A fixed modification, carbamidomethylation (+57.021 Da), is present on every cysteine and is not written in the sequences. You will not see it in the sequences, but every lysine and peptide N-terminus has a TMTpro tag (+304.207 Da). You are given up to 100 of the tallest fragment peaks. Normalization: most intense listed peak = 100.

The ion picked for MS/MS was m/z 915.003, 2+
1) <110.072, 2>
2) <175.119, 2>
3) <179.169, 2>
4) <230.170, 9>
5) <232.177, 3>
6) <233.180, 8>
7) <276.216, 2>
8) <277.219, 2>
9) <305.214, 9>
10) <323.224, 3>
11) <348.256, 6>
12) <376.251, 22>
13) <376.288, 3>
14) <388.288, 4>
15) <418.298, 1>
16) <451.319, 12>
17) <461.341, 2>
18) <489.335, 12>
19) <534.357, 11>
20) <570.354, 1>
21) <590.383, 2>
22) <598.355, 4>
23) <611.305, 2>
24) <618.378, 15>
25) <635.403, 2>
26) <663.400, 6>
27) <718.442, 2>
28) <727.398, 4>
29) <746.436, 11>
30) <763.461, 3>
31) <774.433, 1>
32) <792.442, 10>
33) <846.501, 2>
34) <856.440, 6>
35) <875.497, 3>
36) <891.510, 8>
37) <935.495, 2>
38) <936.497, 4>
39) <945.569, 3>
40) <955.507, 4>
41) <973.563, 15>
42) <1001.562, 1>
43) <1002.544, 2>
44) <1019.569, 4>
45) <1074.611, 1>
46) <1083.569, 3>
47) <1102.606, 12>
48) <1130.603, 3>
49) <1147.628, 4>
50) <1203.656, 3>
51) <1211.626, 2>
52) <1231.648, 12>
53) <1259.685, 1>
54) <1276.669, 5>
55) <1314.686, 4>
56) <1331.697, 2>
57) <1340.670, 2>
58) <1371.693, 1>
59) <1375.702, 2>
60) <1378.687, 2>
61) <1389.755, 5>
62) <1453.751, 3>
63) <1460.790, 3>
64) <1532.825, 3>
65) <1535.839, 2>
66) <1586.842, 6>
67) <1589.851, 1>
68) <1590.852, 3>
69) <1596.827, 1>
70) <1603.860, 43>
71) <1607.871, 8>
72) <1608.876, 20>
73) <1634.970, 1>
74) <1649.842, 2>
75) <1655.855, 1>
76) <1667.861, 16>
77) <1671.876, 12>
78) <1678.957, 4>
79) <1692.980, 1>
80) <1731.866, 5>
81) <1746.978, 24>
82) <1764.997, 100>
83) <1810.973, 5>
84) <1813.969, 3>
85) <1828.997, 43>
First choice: ALEQQVEEM(ox)K (confidence 99%)
Theoretical neutral mass: 1827.9897 Da; Explained intensity: 44%; Bond coverage: 9 of 9; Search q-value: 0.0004; Taxon: Python bivittatus; Observed mass: 1827.991 Da; Residues the ladder does not order: none
Explained peaks:
mz,ion
451.319,y(1)
598.355,y(2)
727.398,y(3)
856.440,y(4)
955.507,y(5)
1083.569,y(6)
1211.626,y(7)
1340.670,y(8)
1453.751,y(9)
376.251,b(1)
489.335,b(2)
618.378,b(3)
746.436,b(4)
973.563,b(6)
1102.606,b(7)
1231.648,b(8)
1378.687,b(9)
534.357,y(2)-CH4SO
663.400,y(3)-CH4SO
792.442,y(4)-CH4SO
891.510,y(5)-CH4SO
1019.569,y(6)-CH4SO
1147.628,y(7)-CH4SO
1276.669,y(8)-CH4SO
1389.755,y(9)-CH4SO
1314.686,b(9)-CH4SO
348.256,a(1)
461.341,a(2)
590.383,a(3)
718.442,a(4)
945.569,a(6)
1074.611,a(7)
1203.656,a(8)
1828.997,parent
305.214,intact tag

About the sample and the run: The analysed material came from Python bivittatus. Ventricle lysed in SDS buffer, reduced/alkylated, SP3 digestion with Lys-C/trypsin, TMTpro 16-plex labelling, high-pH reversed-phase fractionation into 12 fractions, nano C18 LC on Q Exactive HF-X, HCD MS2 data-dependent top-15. The sample: material: heart ventricle tissue; mixed: pooled feeding timepoints (TMT multiplex). The sample was digested using trypsin. MS used: Q Exactive HF-X. Where isotope peaks gave a fragment's charge, it was converted to its singly charged m/z.